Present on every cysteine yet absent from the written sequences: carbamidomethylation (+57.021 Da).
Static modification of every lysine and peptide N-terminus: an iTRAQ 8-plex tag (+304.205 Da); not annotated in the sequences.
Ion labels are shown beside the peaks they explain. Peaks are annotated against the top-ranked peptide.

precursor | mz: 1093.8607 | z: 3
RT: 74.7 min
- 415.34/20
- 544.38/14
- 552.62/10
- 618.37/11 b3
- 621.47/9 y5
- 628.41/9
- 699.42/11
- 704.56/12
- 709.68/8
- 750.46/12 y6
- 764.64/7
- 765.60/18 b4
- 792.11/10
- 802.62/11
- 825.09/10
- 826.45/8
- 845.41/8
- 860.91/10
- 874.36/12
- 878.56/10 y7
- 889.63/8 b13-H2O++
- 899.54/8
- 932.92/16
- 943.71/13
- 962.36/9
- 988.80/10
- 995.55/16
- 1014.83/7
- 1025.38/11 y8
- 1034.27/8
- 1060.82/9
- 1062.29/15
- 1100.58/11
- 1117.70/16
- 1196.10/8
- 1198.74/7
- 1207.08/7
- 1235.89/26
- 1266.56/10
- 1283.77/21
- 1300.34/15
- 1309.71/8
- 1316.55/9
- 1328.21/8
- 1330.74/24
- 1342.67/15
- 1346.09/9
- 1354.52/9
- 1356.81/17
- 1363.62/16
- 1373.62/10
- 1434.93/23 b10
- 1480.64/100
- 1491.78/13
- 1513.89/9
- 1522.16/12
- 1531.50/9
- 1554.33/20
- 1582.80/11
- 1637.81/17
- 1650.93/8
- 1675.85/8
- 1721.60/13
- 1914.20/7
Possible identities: {"EIAFPIEACVTM(ox)LLECGM(ox)QEEGLFR": "90%"}
Formula: C135[13C]7H227N34[15N]O45S4; Calculated mass: 3278.5638 Da; Explained intensity: 12%; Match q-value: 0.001; Source protein: Rho GTPase-activating protein 44 (Arhgap44, F1LQX4); Position in protein: 267-291

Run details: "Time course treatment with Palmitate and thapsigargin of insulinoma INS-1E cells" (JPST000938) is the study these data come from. Organism: Rattus rattus. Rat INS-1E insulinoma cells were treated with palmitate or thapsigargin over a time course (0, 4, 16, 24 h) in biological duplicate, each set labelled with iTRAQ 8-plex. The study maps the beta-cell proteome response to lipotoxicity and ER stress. Sample conditions: material: INS-1E insulinoma cells; strain: INS-1E. Enzymatic digestion was performed using trypsin. The fragmentation method was CID, and the measurements were made on LTQ Orbitrap Velos. Fragment tolerance: 0.5 m/z.